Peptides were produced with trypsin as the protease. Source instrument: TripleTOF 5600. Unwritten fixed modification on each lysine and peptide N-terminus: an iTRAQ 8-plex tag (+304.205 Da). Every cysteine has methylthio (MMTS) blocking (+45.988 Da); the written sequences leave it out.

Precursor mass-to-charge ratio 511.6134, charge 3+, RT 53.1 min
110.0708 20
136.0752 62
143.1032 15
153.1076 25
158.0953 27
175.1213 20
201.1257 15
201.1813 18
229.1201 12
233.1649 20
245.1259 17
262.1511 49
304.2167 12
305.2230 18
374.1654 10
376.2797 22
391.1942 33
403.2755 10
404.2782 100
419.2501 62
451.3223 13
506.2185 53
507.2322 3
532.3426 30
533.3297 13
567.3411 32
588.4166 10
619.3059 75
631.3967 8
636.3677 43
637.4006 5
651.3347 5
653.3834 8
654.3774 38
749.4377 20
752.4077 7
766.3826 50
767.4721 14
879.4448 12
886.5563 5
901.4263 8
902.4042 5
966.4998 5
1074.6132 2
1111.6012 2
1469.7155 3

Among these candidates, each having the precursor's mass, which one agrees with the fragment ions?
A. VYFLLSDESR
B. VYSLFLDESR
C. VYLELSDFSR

The answer is B, VYSLFLDESR. Matched fragment ions of the b and y series: 7 for A, 12 for B and 5 for C.

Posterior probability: 0.99
Annotation:
- 175.1213: y1
- 262.1511: y2
- 391.1942: y3
- 506.2185: y4
- 619.3059: y5
- 766.3826: y6
- 879.4448: y7
- 966.4998: y8
- 404.2782: b1
- 567.3411: b2
- 654.3774: b3
- 767.4721: b4
- 158.0953: y1-NH3
- 245.1259: y2-NH3
- 374.1654: y3-NH3
- 636.3677: b3-H2O
- 749.4377: b4-H2O
- 376.2797: a1
- 201.1257: int SL
- 229.1201: int LD
- 136.0752: immonium Y